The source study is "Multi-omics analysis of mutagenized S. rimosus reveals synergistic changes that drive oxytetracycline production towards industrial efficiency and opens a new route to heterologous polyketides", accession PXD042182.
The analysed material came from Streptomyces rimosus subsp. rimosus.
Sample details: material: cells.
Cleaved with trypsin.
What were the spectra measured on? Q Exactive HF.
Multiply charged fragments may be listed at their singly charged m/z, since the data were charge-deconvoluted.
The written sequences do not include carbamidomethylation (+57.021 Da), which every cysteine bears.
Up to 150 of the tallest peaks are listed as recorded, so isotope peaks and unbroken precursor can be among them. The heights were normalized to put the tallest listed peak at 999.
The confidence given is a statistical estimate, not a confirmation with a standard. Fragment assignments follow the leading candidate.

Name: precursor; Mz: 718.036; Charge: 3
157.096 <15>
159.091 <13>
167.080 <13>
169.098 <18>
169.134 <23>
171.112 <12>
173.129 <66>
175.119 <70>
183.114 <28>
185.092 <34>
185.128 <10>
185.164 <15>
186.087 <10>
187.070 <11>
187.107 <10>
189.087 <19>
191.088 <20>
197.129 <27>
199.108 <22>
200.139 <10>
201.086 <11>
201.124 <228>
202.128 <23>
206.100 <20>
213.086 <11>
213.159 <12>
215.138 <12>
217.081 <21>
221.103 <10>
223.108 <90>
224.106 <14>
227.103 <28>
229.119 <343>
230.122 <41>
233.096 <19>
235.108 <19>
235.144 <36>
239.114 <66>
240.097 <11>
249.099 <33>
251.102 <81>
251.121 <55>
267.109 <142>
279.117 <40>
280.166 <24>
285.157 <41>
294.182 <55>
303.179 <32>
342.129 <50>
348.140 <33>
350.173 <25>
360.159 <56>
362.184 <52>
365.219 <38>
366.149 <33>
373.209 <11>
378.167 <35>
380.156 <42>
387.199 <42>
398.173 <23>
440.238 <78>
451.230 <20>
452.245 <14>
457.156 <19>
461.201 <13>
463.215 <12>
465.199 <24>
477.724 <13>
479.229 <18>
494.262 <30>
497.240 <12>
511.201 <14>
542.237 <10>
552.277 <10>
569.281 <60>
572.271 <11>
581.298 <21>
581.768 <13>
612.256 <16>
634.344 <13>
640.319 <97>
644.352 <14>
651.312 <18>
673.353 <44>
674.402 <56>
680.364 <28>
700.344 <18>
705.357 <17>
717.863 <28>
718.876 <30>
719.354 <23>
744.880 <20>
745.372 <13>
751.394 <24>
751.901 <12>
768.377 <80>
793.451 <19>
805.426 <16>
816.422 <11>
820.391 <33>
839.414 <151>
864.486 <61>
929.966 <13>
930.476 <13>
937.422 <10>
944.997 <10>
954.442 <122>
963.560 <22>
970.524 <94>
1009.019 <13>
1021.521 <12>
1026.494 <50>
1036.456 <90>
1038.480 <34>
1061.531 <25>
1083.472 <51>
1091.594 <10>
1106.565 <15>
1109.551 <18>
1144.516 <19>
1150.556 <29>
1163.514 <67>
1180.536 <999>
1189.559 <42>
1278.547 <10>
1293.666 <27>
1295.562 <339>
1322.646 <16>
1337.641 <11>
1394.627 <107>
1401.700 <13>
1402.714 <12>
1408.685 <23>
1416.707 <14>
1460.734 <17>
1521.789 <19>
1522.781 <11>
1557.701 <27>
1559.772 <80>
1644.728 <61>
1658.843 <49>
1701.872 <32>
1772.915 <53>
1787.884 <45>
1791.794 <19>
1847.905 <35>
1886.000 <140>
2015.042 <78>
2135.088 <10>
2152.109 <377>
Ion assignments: y(2) +FK = 294.18, y(3) +A = 365.22, y(3)++ = 183.11, y(4) +E = 494.26, y(11)++ = 673.35, y(13)++ +VG = 751.39, y(15) +AE = 1701.87, y(16) +A = 1772.92, y(17) +L = 1886.00, y(18) +E = 2015.04, b(2) +HE = 267.11, b(4) +LA = 451.23, b(6) +AE = 651.31, b(13)++ = 744.88, b(14) +A = 1559.77, b(15) +V = 1658.84, b(16) +E = 1787.88, b(17)++ +A = 929.97, b(2)-H2O = 249.10, b(3)-H2O = 362.18, a(2) = 239.11, p = 2152.11, Imm-W = 159.09, y(13)++ M+1 = 751.90, b(17)++ M+1 = 930.48
Interpretation: HELAAEVGQRPNWAVEAFK
Match confidence: 99%
Chemical formula: C97H146N28O28
Monoisotopic mass: 2151.0861 Da
Intensity explained: 21%
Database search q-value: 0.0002
Source protein: carbonic anhydrase (mtcA1, A0ABY3Z9C0)
Observed mass: 2151.086 Da